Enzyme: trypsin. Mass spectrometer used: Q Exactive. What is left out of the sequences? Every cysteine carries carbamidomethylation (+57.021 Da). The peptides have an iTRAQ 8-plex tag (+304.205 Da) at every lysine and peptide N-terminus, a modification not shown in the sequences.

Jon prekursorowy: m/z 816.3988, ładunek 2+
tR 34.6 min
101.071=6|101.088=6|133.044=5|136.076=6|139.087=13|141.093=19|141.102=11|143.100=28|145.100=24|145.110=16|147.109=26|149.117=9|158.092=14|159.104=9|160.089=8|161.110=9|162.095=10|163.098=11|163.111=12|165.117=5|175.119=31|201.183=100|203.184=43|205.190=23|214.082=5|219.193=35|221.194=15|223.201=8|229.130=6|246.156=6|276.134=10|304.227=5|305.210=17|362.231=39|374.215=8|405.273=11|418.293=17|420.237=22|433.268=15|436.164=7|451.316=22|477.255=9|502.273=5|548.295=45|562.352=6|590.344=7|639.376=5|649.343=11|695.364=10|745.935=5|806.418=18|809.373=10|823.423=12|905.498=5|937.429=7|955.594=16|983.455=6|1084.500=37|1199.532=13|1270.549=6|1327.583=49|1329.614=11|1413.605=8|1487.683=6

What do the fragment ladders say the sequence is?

The precursor's neutral mass is 1630.783 Da, given m/z 816.3988 and charge 2+.

y series, reading in from the C-terminus, initial value water plus a proton (19.018):
y1 175.119: +156.101 = R
y2 246.156: +71.037 = A
y3 374.215: +128.059 = Q
y4 502.273: +128.058 = Q
y5 649.343: +147.070 = F
y6 809.373: +160.030 = C(+57.02)
y7 937.429: +128.056 = Q
y8 1084.500: +147.071 = F
y9 1199.532: +115.032 = D
Difference between MH+ and the last y ion: 432.26 = maybe Q, or A + G, after taking off the terminal +304.21; order not shown

We read the b series from the N-terminus, starting from a proton (1.007):
b1 362.231: +361.224 = G with the terminal +304.21
b2 433.268: +71.037 = A
b3 548.295: +115.027 = D
b4 695.364: +147.069 = F
b5 823.423: +128.059 = Q
b6 983.455: +160.032 = C(+57.02)

Peptide: GADFQCFQQAR | calculated mass: 1630.783 Da.

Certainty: 99%
Peak assignments: Q immonium at 101.071 | C(cam) immonium at 133.044 | y(1)-NH3 at 158.092 | y(1) at 175.119 | y(2)-NH3 at 229.130 | y(2) at 246.156 | cleaved tag at 305.210 | b(1) at 362.231 | y(3) at 374.215 | a(2) at 405.273 | b(2) at 433.268 | int FQC at 436.164 | y(4) at 502.273 | b(3) at 548.295 | y(5) at 649.343 | b(4) at 695.364 | y(6) at 809.373 | b(5) at 823.423 | y(7) at 937.429 | b(6) at 983.455 | y(8) at 1084.500 | y(9) at 1199.532 | y(10) at 1270.549